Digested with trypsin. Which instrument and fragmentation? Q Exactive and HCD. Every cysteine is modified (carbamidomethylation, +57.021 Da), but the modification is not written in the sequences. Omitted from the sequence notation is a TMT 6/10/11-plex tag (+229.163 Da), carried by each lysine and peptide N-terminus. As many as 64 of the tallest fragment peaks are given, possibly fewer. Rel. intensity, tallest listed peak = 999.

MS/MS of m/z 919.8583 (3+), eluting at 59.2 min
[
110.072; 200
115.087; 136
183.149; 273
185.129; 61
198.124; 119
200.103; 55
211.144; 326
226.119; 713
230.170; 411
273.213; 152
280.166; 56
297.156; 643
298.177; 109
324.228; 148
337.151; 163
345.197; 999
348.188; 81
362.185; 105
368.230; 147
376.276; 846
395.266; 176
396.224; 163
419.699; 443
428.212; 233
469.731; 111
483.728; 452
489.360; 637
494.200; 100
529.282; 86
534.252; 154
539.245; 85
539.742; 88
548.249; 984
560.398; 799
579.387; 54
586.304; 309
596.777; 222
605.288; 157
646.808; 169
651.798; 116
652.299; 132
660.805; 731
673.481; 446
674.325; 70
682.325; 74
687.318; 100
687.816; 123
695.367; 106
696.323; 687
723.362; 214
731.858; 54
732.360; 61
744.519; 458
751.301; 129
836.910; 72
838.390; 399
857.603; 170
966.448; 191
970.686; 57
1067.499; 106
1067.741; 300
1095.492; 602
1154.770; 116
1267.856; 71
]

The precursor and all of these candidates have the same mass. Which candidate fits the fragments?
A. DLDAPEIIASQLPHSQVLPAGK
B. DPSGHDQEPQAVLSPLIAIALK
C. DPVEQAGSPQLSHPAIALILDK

B
Number of matched b and y ions: 2 for A, 24 for B and 2 for C.

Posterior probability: 99%
Assignments: immonium H 110.072, internal PL-CO 183.149, internal IA 185.129, internal PQ-CO 198.124, internal QA 200.103, internal PL 211.144, internal PQ 226.119, tag ion 230.170, internal LSP-H2O 280.166, internal PQA 297.156, internal LSP 298.177, internal PLI 324.228, b_1+ 345.197, b_5++ 362.185, y_1+ 376.276, internal PLIA 395.266, internal PQAV 396.224, b_6++ 419.699, b_7++ 483.728, y_2+ 489.360, internal PSGHD 494.200, b_3+ 529.282, b_8-H2O++ 539.245, b_8-H2O++ isotope 539.742, b_8++ 548.249, y_3+ 560.398, internal PLIAIA 579.387, b_4+ 586.304, b_9++ 596.777, b_10-H2O++ 651.798, b_10-H2O++ isotope 652.299, b_10++ 660.805, y_4+ 673.481, b_11-H2O++ 687.318, b_11-NH3++ 687.816, a_5+ 695.367, b_11++ 696.323, b_5+ 723.362, y_5+ 744.519, b_14-H2O++ 836.910, b_6+ 838.390, y_6+ 857.603, b_7+ 966.448, y_7+ 970.686, a_8+ 1067.499, y_8+ 1067.741, b_8+ 1095.492, y_9+ 1154.770, y_10+ 1267.856